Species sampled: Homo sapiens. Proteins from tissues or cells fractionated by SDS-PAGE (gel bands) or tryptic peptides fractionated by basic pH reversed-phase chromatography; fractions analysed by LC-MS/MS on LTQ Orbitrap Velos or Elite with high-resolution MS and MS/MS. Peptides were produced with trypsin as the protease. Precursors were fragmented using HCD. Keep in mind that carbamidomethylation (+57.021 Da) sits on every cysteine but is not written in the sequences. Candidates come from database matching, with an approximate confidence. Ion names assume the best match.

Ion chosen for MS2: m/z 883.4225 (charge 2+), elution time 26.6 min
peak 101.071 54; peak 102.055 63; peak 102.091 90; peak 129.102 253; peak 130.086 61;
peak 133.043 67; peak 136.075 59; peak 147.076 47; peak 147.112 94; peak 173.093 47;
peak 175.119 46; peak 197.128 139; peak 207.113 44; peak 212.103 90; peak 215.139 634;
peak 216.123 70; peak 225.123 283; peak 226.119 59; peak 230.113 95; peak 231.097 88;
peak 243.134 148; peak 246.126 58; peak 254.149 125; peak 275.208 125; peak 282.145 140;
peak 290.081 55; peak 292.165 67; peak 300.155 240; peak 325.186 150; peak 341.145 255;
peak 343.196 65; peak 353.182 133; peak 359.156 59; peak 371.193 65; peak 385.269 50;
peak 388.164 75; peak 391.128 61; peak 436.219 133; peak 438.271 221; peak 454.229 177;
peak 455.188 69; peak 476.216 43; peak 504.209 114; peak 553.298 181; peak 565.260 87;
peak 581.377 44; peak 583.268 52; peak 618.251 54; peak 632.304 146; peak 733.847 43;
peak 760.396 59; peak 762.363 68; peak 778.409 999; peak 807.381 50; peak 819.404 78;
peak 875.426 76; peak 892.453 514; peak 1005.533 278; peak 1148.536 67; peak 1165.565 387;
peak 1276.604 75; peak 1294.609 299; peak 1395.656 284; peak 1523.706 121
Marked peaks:
- 147.112: y(1) +K
- 275.208: y(2) +K
- 438.271: y(3) +Y
- 553.298: y(4) +D
- 778.409: y(6) +PQ
- 892.453: y(7) +N
- 1005.533: y(8) +I
- 1165.565: y(9) +C
- 1294.609: y(10) +E
- 1395.656: y(11) +T
- 733.847: y(12)^2 +A
- 1523.706: y(13) +G
- 762.363: y(13)^2
- 243.134: b(2) +EL
- 300.155: b(3) +G
- 371.193: b(4) +A
- 129.102: y(1)-18
- 130.086: y(1)-17
- 760.396: y(6)-18
- 875.426: y(7)-17
- 1148.536: y(9)-17
- 1276.604: y(10)-18
- 225.123: b(2)-18
- 282.145: b(3)-18
- 353.182: b(4)-18
- 454.229: b(5)-18
- 583.268: b(6)-18
- 102.055: a(1)
- 215.139: a(2)
- 343.196: a(4)
- 173.093: internal AT
- 212.103: internal NP
- 226.119: internal PQ
- 230.113: internal GAT
- 231.097: internal TE
- 290.081: internal EC
- 292.165: internal YK
- 325.186: internal INP
- 341.145: internal PQD
- 359.156: internal GATE
- 388.164: internal CIN
- 391.128: internal TEC
- 455.188: internal NPQD
- 504.209: internal TECI
- 632.304: internal PQDYK
- 101.071: Q immonium
- 133.043: C(cam) immonium
- 136.075: Y immonium
Rank 1: ELGATECINPQDYKK [near certain, 99%]
Modified residues: only the fixed ones; Chemical formula: C75H120N20O27S; Precursor mass error: -2.7 ppm; Intensity explained: 87%; Cleavages seen: 12 of 14